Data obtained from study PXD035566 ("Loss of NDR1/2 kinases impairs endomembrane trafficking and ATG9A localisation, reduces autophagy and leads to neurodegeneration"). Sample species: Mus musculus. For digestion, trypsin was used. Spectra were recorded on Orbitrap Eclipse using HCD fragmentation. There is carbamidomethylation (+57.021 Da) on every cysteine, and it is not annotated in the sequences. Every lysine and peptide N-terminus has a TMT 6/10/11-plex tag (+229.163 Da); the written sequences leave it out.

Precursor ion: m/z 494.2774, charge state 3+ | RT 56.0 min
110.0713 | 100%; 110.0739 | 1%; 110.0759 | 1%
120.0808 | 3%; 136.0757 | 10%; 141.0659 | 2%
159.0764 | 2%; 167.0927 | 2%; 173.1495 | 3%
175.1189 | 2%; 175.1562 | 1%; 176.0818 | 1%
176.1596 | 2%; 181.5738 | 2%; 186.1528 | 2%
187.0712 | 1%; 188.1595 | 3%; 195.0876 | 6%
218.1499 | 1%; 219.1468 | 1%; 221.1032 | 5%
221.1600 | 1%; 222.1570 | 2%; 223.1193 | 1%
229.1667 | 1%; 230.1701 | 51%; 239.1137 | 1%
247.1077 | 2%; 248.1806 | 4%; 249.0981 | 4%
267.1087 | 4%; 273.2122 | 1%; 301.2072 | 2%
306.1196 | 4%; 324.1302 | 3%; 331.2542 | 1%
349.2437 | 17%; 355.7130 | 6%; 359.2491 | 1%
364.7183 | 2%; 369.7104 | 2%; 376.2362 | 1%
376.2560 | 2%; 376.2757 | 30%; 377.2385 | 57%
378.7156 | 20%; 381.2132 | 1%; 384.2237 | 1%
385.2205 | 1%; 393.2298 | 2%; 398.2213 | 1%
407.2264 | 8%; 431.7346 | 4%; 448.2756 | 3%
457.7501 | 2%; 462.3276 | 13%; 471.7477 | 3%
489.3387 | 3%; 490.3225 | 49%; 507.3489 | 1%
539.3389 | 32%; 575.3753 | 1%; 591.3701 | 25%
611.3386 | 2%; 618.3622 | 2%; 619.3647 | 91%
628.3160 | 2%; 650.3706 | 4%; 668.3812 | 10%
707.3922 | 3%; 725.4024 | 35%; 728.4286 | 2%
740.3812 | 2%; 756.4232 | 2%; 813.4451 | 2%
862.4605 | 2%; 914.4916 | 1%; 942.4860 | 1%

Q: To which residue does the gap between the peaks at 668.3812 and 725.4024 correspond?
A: The gap comes to 57.0212. The residue that fits is glycine (G), residue mass 57.0215.

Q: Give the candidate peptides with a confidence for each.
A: FLEHGEYK [99%]

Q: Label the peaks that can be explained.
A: 110.0713 [immonium H], 619.3647 [b3], 377.2385 [b1], 230.1701 [whole tag], 490.3225 [b2], 725.4024 [y4], 539.3389 [y2], 376.2757 [y1], 591.3701 [a3], 378.7156 [b4^2+], 349.2437 [a1], 462.3276 [a2], 668.3812 [y3], 136.0757 [immonium Y], 407.2264 [b5^2+], 195.0876 [int. HG], 306.1196 [int. EHG-18], 249.0981 [int. EH-18], 650.3706 [y3-18], 431.7346 [y5^2+], 267.1087 [int. EH], 120.0808 [immonium F], 324.1302 [int. EHG], 707.3922 [y4-18], 471.7477 [b6^2+], 862.4605 [y5], 167.0927 [int. HG-28], 756.4232 [b4], 369.7104 [b4-18^2+], 728.4286 [a4], 813.4451 [b5], 159.0764 [int. GE-28], 942.4860 [b6], 239.1137 [int. EH-28], 359.2491 [y1-17], 187.0712 [int. GE], 398.2213 [b5-18^2+], 914.4916 [a6]

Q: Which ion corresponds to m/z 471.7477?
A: m/z 471.7477: b6^2+, the first 6 residues (FLEHGE), charge 2+.